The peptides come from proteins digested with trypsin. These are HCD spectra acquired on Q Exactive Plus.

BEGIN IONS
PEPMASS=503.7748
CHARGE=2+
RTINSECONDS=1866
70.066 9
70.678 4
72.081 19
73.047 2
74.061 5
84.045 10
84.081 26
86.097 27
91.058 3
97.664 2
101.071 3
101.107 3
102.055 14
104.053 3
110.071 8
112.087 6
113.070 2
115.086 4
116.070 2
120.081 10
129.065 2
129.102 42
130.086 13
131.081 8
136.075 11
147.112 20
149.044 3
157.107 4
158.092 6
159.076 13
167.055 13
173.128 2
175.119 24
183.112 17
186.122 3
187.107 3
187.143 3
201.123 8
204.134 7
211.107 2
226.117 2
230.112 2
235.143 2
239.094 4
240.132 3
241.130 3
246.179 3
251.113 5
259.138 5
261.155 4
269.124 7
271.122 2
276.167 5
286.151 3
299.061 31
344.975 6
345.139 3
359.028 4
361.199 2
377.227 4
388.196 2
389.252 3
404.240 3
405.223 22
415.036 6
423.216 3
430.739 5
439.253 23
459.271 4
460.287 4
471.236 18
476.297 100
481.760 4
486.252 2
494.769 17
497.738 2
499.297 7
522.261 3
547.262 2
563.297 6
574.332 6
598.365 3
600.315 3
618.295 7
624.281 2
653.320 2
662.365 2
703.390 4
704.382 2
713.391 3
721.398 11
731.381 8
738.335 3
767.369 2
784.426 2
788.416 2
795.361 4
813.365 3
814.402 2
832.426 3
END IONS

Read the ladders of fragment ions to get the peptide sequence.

Precursor m/z 503.7748 at 2+ works out to 1005.535 Da neutral mass.

y ions in order from the C-terminus, measured from water plus a proton (19.018):
y1 175.119: +156.101 = R
y2 276.167: +101.048 = T
y3 389.252: +113.085 = L/I
y4 460.287: +71.035 = A
y5 574.332: +114.045 = N
y6 721.398: +147.066 = F
Taking the last y ion from MH+ leaves 285.14 = possibly E + R, or V + W (order not shown)

b-ion ladder, read starting at the N-terminus, from a single proton (1.007):
b2 286.151: +285.144 = possibly E + R, or V + W (order not shown)
b4 547.262: +261.111 = possibly F + N (order not shown)
b5 618.295: +71.033 = A
b6 731.381: +113.086 = L/I
b7 832.426: +101.045 = T
Going from the last b ion to the whole peptide (MH+ minus water): 156.11 = R

Sequence with mass gaps: (285.144 Da)FNALTR. Mass does not tell L from I, so L stands for either.

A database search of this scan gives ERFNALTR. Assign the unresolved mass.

Gap 285.144 -> ER (285.144)
The whole peptide comes to 1005.536 Da, against 1005.535 measured.

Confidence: 0.99
Assigned peaks: {"imm T": 74.061, "imm E-H2O": 84.045, "imm L/I": 86.097, "a(1)": 102.055, "imm R-NH3": 112.087, "imm F": 120.081, "y(1)-H2O": 157.107, "y(1)-NH3": 158.092, "y(1)": 175.119, "y(2)-NH3": 259.138, "b(2)-NH3": 269.124, "y(2)": 276.167, "b(2)": 286.151, "y(6)(2+)": 361.199, "y(3)": 389.252, "a(3)": 405.223, "y(7)-NH3(2+)": 430.739, "y(7)(2+)": 439.253, "y(4)": 460.287, "parent-H2O(2+)": 494.769, "b(4)": 547.262, "y(5)": 574.332, "b(5)": 618.295, "y(6)-H2O": 703.390, "y(6)": 721.398, "b(6)": 731.381, "b(7)": 832.426}